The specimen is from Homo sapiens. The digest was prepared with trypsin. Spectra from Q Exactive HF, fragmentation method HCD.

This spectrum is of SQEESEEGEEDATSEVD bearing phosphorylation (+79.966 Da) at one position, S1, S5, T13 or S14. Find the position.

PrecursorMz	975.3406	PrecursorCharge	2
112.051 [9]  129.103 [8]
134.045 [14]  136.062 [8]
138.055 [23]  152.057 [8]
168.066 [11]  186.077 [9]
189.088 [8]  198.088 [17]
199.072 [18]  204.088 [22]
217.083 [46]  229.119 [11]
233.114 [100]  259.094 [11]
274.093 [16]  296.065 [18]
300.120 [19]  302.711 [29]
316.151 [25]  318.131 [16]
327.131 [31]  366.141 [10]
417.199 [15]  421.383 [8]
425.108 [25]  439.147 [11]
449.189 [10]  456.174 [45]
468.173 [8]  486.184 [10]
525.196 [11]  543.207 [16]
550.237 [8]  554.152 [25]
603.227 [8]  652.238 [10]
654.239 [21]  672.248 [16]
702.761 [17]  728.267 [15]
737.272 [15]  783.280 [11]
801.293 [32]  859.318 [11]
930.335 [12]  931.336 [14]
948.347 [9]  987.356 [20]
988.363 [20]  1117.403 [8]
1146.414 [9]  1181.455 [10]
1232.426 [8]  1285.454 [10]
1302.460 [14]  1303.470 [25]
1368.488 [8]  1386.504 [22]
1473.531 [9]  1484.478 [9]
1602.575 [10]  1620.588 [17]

Putting the modification on S1 matches b2 at 296.065, b3 at 425.108 and b4 at 554.152; putting it on S5 does not. Ion(s) b2 at 296.065, b3 at 425.108 and b4 at 554.152: match for S1, no match for T13. S1, not S14, is consistent with b2 at 296.065, b3 at 425.108 and b4 at 554.152. S1 is the site: S[+79.9663]QEESEEGEEDATSEVD.

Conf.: confident, 98%
Peak labels:
ion	m/z
y1	134.045
b2-H3PO4	198.088
y2	233.114
b2	296.065
internal TSE-H2O	300.120
internal SEV	316.151
internal TSE	318.131
b3-H3PO4	327.131
internal TSEV	417.199
b3	425.108
y4	449.189
b4-H3PO4	456.174
b5-H3PO4	543.207
y5	550.237
b4	554.152
b6-H3PO4	672.248
b7-H3PO4	801.293
b9-H3PO4	987.356
b9-H3PO4 isotope	988.363
b12-H3PO4	1302.460